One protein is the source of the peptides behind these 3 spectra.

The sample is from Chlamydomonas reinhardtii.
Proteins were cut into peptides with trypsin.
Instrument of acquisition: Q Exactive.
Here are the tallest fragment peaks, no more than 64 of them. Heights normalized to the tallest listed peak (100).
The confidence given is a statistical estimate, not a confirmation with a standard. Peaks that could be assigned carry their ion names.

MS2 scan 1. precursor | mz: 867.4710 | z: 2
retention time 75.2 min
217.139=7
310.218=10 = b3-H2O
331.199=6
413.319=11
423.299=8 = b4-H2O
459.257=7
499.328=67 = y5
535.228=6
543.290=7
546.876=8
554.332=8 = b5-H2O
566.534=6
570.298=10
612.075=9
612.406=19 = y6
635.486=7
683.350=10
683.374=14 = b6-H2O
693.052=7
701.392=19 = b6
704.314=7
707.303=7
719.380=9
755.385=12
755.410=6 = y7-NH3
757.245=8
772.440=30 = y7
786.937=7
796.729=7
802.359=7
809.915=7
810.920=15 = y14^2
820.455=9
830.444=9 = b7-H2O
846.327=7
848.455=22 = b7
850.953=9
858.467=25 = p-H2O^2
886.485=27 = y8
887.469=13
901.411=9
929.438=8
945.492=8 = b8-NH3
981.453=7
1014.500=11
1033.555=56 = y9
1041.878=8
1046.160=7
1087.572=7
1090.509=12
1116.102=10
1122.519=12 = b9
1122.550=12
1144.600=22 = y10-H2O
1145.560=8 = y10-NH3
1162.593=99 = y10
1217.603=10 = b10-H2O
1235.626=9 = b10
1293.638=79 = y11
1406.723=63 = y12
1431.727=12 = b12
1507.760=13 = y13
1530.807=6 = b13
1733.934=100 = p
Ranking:
1. LLTLMEFNC[Carbamidomethyl]LPVVGK	99%

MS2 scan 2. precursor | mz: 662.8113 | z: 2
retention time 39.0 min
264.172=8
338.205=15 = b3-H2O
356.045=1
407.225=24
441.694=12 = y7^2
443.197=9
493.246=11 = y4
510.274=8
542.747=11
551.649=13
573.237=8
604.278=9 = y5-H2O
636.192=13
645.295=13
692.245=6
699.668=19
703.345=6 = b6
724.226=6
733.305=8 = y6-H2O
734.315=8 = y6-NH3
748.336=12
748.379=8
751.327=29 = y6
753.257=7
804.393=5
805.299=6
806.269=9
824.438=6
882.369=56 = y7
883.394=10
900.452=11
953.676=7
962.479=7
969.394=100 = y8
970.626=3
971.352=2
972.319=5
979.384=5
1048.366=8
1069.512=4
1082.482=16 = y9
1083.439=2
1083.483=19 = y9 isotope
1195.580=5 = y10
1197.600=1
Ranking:
1. ELLSMEEMNTK	99%

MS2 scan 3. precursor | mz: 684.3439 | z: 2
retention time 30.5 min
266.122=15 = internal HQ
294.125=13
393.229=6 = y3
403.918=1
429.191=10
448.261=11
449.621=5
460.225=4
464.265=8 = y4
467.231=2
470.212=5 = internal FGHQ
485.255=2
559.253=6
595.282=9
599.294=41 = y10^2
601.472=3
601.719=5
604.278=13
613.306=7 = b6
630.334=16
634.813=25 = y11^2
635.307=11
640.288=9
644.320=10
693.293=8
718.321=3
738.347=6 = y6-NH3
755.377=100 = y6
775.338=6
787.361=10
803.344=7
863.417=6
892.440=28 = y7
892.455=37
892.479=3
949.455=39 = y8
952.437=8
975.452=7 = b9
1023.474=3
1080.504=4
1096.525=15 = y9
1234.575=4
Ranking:
1. VATFGHQYAFAR	99%

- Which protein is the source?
  Uncharacterized protein (CHLRE_02g077200v5, A0A2K3E093).

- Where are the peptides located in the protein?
  ELLSMEEMNTK (3-13), LLTLMEFNCLPVVGK (119-133), VATFGHQYAFAR (134-145).

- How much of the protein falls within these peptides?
  covered=38; length=273 residues; coverage=14%